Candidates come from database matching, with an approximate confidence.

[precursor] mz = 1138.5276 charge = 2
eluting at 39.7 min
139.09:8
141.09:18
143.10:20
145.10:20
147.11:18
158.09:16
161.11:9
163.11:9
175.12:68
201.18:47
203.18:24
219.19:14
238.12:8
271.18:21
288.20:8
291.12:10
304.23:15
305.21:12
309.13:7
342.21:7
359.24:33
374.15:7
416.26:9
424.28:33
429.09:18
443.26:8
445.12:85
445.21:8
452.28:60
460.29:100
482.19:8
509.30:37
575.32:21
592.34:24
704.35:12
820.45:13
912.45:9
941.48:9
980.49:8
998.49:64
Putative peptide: (itraq8)-FGM(ox)LDTNDGPGM(ox)EDTALR (0.90)
Modifications: an iTRAQ 8-plex tag on the N-terminus, oxidation on M3 and oxidation on M12
Calculated monoisotopic mass: 2275.0404 Da
Precursor error: +0.1 ppm
Explained intensity: 59%
Cleavages seen: 8 of 17
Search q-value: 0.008
Protein match: Myosin phosphatase Rho-interacting protein (Mprip, Q9ERE6)
Residues: 599-616
Precursor neutral mass: 2275.041 Da
Stretches of unproven order: M3-M12
Fragment matches: y4 = 460.29 | y1 = 175.12 | y10-CH4SO = 998.49 | b1 = 452.28 | b2 = 509.30 | a1 = 424.28 | y3 = 359.24 | b3-CH4SO = 592.34 | y2-NH3 = 271.18 | y5 = 575.32 | y1-NH3 = 158.09 | b5-CH4SO = 820.45 | cleaved tag = 305.21 | y6 = 704.35 | y9-CH4SO = 941.48 | y4-NH3 = 443.26 | y2 = 288.20 | y3-NH3 = 342.21

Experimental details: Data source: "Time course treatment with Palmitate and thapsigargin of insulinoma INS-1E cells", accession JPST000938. Species sampled: Rattus rattus. The sample: material: INS-1E insulinoma cells; strain: INS-1E. Enzyme: trypsin. Recorded with HCD fragmentation (instrument: LTQ Orbitrap Velos).